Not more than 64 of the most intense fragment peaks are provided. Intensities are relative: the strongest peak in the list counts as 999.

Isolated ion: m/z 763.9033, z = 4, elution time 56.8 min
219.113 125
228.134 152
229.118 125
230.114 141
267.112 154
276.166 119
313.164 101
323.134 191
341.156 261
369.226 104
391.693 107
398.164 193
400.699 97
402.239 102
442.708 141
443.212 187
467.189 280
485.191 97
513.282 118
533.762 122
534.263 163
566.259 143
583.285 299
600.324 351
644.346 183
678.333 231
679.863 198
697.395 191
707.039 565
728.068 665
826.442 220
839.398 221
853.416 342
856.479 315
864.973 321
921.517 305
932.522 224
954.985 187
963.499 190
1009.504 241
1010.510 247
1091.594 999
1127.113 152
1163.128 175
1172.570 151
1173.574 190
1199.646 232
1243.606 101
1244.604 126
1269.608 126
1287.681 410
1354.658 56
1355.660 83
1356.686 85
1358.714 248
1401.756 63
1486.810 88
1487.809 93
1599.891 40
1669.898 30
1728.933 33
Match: QTQGSVQAAPGWIELKAPNLHEALHQTK - probable
Mods: none | Theoretical neutral mass: 3051.5890 Da | Backbone bonds with an ion: 13 of 27 | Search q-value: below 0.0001 | Protein match: Methylcytosine dioxygenase TET2 (Tet2, Q4JK59) | Neutral mass: 3051.584 Da
Explained peaks: 513.282 y4; 697.395 y6; 826.442 y7; 963.499 y8; 1287.681 y11; 644.346 y11 2+; 1358.714 y12; 679.863 y12 2+; 1486.810 y13; 1599.891 y14; 1728.933 y15; 864.973 y15 2+; 921.517 y16 2+; 1091.594 y19 2+; 728.068 y19 3+; 1127.113 y20 2+; 230.114 b2; 398.164 b4-NH3; 583.285 b6-H2O; 853.416 b9-H2O; 228.134 internal VQ; 1487.809 y13 isotope

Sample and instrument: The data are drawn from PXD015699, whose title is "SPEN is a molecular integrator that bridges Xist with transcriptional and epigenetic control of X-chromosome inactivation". In terms of species, the sample is from Mus musculus. Recorded for this sample: material: nuclear extract; extract: GFP-trap immunoprecipitate. The digestion used trypsin. Spectra were acquired by HCD fragmentation; the instrument was Q Exactive HF-X.